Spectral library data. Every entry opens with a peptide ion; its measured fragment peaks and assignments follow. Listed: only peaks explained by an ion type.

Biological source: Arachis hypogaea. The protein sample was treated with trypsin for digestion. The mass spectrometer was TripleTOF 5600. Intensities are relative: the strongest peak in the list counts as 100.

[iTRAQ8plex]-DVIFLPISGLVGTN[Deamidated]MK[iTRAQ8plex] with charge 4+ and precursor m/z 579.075
Mz 183.149 Int 26 [int. LP-28]
Mz 211.142 Int 18 [int. LP]
Mz 258.143 Int 19 [int. ISG]
Mz 298.169 Int 6 [int. PIS]
Mz 305.206 Int 7 [whole tag]
Mz 355.194 Int 23 [int. PISG]
Mz 419.233 Int 12 [y5-18^2+]
Mz 420.237 Int 98 [b1]
Mz 451.311 Int 47 [y1]
Mz 491.306 Int 18 [a2]
Mz 519.299 Int 100 [b2]
Mz 582.346 Int 25 [y2]
Mz 604.404 Int 17 [a3]
Mz 632.398 Int 64 [b3]
Mz 697.380 Int 15 [y3]
Mz 711.394 Int 8 [y11^2+]
Mz 779.456 Int 12 [b4]
Mz 837.424 Int 12 [y5-18]
Mz 855.460 Int 17 [y5]
Mz 892.532 Int 27 [b5]
Mz 954.521 Int 7 [y6]
Est. probability: 0.98

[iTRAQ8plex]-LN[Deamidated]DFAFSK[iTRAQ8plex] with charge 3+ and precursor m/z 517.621
Mz 305.211 Int 45 [whole tag]
Mz 390.303 Int 22 [a1]
Mz 418.297 Int 93 [b1]
Mz 451.312 Int 100 [y1]
Mz 452.263 Int 18 [y5^2+]
Mz 533.335 Int 36 [b2]
Mz 538.338 Int 75 [y2]
Mz 648.365 Int 59 [b3]
Mz 685.429 Int 17 [y3]
Mz 795.421 Int 55 [b4]
Mz 866.447 Int 36 [b5]
Est. probability: 0.99

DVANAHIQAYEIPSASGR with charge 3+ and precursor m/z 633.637
Mz 110.071 Int 27 [imm(H)]
Mz 136.073 Int 20 [imm(Y)]
Mz 187.109 Int 23 [a2]
Mz 215.103 Int 11 [b2]
Mz 287.652 Int 10 [y6^2+]
Mz 302.144 Int 10 [y3-17]
Mz 390.206 Int 13 [y4]
Mz 400.206 Int 7 [y8-17^2+]
Mz 477.229 Int 7 [int. AYEI]
Mz 477.246 Int 29 [y5]
Mz 557.261 Int 10 [y6-17]
Mz 574.289 Int 100 [y6]
Mz 608.269 Int 20 [b6]
Mz 687.385 Int 7 [y7]
Mz 706.369 Int 8 [y13-17^2+]
Mz 721.359 Int 15 [b7]
Mz 798.377 Int 7 [y15-18^2+]
Mz 849.435 Int 14 [b8]
Mz 920.480 Int 7 [b9]
Mz 1083.543 Int 6 [b10]
Mz 1212.565 Int 10 [b11]
Est. probability: 0.99

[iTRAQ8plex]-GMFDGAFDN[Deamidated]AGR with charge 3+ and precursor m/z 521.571
Mz 158.089 Int 16 [y1-17]
Mz 175.118 Int 17 [y1]
Mz 263.101 Int 19 [int. FD]
Mz 302.100 Int 9 [int. DN[Deamidated]A]
Mz 303.179 Int 100 [y3]
Mz 305.213 Int 21 [whole tag]
Mz 362.227 Int 53 [b1]
Mz 401.182 Int 16 [y4-17]
Mz 418.211 Int 61 [y4]
Mz 465.288 Int 17 [a2]
Mz 493.269 Int 49 [b2]
Mz 533.225 Int 45 [y5]
Mz 640.347 Int 13 [b3]
Mz 680.300 Int 18 [y6]
Mz 755.360 Int 16 [b4]
Mz 808.337 Int 14 [y8]
Mz 812.399 Int 30 [b5]
Mz 865.410 Int 10 [b6-18]
Mz 883.437 Int 16 [b6]
Est. probability: 0.98